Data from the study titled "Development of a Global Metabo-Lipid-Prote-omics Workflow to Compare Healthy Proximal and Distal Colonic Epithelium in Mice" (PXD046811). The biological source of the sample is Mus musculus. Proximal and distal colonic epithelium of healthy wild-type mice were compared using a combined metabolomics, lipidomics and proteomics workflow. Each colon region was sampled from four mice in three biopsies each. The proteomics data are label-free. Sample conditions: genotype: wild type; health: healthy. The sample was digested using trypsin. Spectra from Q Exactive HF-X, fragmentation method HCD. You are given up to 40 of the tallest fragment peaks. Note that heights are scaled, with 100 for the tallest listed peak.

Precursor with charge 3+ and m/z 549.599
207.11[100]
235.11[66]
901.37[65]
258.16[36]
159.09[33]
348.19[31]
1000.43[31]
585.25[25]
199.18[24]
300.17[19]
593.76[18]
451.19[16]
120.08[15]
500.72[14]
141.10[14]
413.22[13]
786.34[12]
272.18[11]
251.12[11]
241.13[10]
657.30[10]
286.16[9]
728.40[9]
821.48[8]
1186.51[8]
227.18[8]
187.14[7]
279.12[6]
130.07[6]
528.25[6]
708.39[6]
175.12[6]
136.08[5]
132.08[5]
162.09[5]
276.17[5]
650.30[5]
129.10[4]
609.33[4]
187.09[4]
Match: SFLIWVN(deam)EEDHTR - 99%
PTMs: deamidation on N7 | Monoisotopic mass: 1645.7736 Da | Species: Mus musculus | Neutral mass: 1645.775 Da | Order taken from the database: S1-F2, D10-H11
Assigned peaks: 235.11 b2 | 901.37 y7 | 258.16 internal WV-CO | 159.09 Imm-W | 348.19 b3 | 1000.43 y8 | 585.25 y9-NH3^2 | 199.18 internal LI-CO | 300.17 internal IW | 593.76 y9^2 | 451.19 y7^2 | 120.08 Imm-F | 500.72 y8^2 | 786.34 y6 | 272.18 internal IW-CO | 657.30 y5 | 286.16 internal WV | 1186.51 y9 | 227.18 internal LI | 528.25 y4 | 175.12 y1 | 276.17 y2 | 650.30 y10^2